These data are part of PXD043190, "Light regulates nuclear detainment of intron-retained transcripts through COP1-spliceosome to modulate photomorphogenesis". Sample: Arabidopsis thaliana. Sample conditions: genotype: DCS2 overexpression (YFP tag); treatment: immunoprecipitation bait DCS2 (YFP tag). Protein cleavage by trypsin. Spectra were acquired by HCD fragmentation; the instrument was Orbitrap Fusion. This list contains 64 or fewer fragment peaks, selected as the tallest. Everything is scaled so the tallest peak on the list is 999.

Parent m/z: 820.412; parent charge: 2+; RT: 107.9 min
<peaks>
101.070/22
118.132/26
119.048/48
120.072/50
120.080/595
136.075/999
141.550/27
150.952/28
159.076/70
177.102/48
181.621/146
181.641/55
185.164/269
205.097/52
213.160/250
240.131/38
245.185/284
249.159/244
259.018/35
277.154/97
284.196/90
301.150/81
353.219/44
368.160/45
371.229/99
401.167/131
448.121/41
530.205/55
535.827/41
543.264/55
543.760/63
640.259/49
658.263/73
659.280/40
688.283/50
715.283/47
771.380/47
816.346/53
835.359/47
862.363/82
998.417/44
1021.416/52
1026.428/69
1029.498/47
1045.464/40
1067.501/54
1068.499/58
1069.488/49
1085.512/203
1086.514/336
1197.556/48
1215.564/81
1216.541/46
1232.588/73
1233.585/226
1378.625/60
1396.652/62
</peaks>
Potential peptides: {"LVASPSTDEQGFYIL": "98%"}
Modified residues: none
Molecular formula: C75H114N16O25
Monoisotopic mass: 1638.8141 Da
Measured neutral mass: 1638.809 Da
Termini: one end was not made by the enzyme
Residues the ladder does not order: L1-V2, P5-G11
Annotation:
  101.070 imm. Q
  120.080 imm. F
  136.075 imm. Y
  159.076 int AS
  177.102 int GF-CO
  185.164 a2
  205.097 int GF
  213.160 b2
  245.185 y2
  249.159 int YI-CO
  277.154 int YI
  284.196 b3
  353.219 b4-H2O
  368.160 int GFY
  371.229 b4
  401.167 int PSTD
  530.205 int PSTDE
  658.263 int PSTDEQ
  1067.501 b11-H2O
  1068.499 b11-H2O isotope
  1085.512 b11
  1232.588 b12
  1378.625 b13-NH3